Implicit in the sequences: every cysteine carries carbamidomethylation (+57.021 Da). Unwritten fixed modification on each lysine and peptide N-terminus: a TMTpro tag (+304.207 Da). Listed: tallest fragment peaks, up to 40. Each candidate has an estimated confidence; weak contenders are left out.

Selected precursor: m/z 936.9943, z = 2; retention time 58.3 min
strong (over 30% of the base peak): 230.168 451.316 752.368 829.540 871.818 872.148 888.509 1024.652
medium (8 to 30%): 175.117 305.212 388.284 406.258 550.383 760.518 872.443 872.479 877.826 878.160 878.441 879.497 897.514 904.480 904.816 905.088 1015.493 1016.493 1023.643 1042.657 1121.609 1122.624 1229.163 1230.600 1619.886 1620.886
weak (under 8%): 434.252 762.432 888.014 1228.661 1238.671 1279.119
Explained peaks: 451.316: y(1), 550.383: y(2), 760.518: y(4), 1121.609: y(7), 406.258: b(1), 752.368: b(5), 829.540: y(5)-H3PO4, 1023.643: y(7)-H3PO4, 1015.493: b(8)-H3PO4, 305.212: cleaved tag, 1016.493: b(8)-H3PO4 M+1
Proposed peptides:
* TSSGDPPS[+79.9663]PLVK (99%)
Molecular formula: C67[13C]14H136N15[15N]4O28P; Calculated monoisotopic mass: 1871.9891 Da; Mass error: -8.0 ppm; Intensity explained: 36%; Backbone bonds with an ion: 5 of 11; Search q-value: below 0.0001; Protein: Cell division cycle-associated protein 3 (CDCA3, Q99618); Protein's organism: Homo sapiens

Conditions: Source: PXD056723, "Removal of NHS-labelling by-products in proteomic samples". The study covers Homo sapiens and Bos taurus. Sample conditions: strain: Expi293; material: cell line tryptic peptides; treatment: pooled quench conditions; extract: phosphopeptide enriched (Zr IMAC); pooled channels: Tris, hydroxylamine, methylamine quench. Enzymatic digestion was performed using trypsin. These are HCD spectra acquired on Orbitrap Ascend.